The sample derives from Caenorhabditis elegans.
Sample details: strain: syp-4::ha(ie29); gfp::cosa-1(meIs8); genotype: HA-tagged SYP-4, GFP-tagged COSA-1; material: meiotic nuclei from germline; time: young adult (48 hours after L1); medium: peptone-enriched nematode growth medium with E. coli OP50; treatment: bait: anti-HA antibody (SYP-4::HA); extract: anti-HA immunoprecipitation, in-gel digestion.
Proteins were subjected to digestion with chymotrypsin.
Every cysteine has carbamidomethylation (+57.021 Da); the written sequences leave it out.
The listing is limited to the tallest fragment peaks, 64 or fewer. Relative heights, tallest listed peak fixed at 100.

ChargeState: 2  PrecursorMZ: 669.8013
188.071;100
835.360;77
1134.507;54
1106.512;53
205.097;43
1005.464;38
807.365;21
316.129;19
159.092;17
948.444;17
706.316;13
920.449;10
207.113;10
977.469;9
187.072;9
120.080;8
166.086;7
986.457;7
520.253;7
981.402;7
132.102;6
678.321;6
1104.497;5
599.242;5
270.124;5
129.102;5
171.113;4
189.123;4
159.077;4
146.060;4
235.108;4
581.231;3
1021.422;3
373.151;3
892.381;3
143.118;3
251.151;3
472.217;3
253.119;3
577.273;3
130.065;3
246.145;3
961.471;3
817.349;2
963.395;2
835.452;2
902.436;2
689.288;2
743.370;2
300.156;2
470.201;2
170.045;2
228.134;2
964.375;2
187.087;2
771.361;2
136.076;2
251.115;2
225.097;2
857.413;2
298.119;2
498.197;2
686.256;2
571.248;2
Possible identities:
1. SFERGEEIGEW (near certain)
Mods: none
Theoretical neutral mass: 1337.5888 Da
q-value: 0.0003
Protein match: Nuclear pore complex protein Nup98-Nup96 (npp-10, G5EEH9)
Assigned peaks: 120.080 imm(F), 143.118 int. IG-CO, 159.077 int. GE-CO, 159.092 imm(W), 171.113 int. IG, 187.072 int. GE, 187.087 y1-H2O, 205.097 y1, 207.113 a2, 235.108 b2, 300.156 int. EIG, 316.129 y2-H2O, 373.151 y3-H2O, 472.217 int. ERGE, 520.253 b4, 577.273 b5, 678.321 a6, 689.288 b6-NH3, 706.316 b6, 807.365 a7, 817.349 b7-H2O, 835.360 b7, 920.449 a8, 948.444 b8, 977.469 a9, 1005.464 b9, 1104.497 y9, 1106.512 a10, 1134.507 b10